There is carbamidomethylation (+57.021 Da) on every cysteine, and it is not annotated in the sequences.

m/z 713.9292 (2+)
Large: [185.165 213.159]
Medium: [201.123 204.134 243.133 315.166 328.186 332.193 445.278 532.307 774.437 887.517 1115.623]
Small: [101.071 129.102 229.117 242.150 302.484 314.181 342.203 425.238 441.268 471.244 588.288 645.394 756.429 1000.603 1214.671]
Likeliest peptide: VLVDLIELSLQGK (very likely); alternatively VLVDLIELSIQGK (long shot)
Precursor error: -0.3 ppm | Bonds covered: 10 of 12 | Order taken from the database: V1-L2, G12-K13
Peak identities, taking the likeliest candidate: a2 = 185.17, b2 = 213.16, int LVD = 328.19, y5 = 532.31, y7 = 774.44, y3 = 332.19, y8 = 887.52, y2 = 204.13, y4 = 445.28, y10 = 1115.62, y3-NH3 = 315.17, int LS = 201.12, int IE = 243.13, y6 = 645.39, y1-H2O = 129.10, int LVDL = 441.27, y3-H2O = 314.18, int DL = 229.12, int DLI = 342.20, int DLIE = 471.24, y7-H2O = 756.43, y9 = 1000.60, imm(Q) = 101.07, int LQ = 242.15

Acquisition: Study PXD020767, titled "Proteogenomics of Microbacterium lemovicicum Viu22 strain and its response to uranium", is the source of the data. Organism(s): Microbacterium sp. LEw-1055. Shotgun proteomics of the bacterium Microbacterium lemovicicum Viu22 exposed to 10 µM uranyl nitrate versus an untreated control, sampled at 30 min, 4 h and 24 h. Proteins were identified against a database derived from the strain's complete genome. Sample details: strain: Viu22. Enzymatic digestion was performed using trypsin. The instrument used was Q Exactive HF.